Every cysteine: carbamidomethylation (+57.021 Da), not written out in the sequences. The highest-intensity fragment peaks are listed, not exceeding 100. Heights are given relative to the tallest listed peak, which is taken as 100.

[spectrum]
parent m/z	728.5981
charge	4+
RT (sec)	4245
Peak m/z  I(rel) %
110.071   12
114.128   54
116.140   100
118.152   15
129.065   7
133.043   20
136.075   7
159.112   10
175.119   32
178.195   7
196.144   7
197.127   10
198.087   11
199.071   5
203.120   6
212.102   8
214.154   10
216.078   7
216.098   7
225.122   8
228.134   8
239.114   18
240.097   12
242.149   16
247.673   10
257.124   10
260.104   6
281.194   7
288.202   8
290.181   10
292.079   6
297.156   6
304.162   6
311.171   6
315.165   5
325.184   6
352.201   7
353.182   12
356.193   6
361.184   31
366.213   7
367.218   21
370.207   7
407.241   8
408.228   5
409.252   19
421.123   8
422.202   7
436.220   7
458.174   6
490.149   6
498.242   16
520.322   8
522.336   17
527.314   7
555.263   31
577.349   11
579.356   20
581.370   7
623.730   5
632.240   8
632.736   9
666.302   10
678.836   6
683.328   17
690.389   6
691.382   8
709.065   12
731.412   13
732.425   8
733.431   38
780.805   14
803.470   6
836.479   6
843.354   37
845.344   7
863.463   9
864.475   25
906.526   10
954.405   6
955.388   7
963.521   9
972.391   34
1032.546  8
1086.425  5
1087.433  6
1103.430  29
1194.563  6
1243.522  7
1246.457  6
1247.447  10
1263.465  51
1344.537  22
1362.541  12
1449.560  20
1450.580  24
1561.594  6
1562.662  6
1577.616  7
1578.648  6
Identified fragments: [(175.119, "y1 +R"), (304.162, "y2 +E"), (361.184, "y3 +G"), (498.242, "y4 +H"), (555.263, "y5 +G"), (683.328, "y6 +Q"), (843.354, "y7 +C"), (972.391, "y8 +E"), (1103.430, "y9 +M"), (1263.465, "y10 +C"), (632.240, "y10²⁺"), (1362.541, "y11 +V"), (1449.560, "y12 +S"), (1577.616, "y13 +Q"), (581.370, "b5"), (666.302, "y6-NH3"), (1086.425, "y9-NH3"), (1246.457, "y10-NH3"), (623.730, "y10-NH3²⁺"), (1344.537, "y11-H2O"), (780.805, "y13-NH3²⁺"), (197.127, "b3-H2O²⁺"), (118.152, "a1"), (212.102, "int(GPG)"), (297.156, "int(QSV-H2O)"), (315.165, "int(QSV)"), (356.193, "int(VQQ)"), (370.207, "int(QQI)"), (421.123, "int(CME)"), (110.071, "imm. H"), (133.043, "imm. C(cam)"), (632.736, "y10²⁺ isotope"), (1087.433, "y9-NH3 isotope")]
Proposed sequence: (me2+4)-IHQIGPGMVQQIQSVCMECQGHGER
ID confidence: probable
Chemical formula: C119H191[2H]4N39O38S4 | Explained intensity: 39% | Bond coverage: 14 of 24 | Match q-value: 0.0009 | Protein match: DnaJ homolog subfamily A member 1 (Dnaja1, P63037) | Neutral mass: 2910.363 Da | Residues the ladder does not order: I1-G5, P6-I12

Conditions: Origin (species): Mus musculus. Sample details: strain: C57BL/6; material: primary cortical neurons (embryonic, 7 days in vitro); medium: neurobasal medium with B27; extract: N-terminal peptide enrichment (TAILS); fraction: fraction 2. Peptides were produced with trypsin as the protease. Acquisition: HCD on LTQ Orbitrap.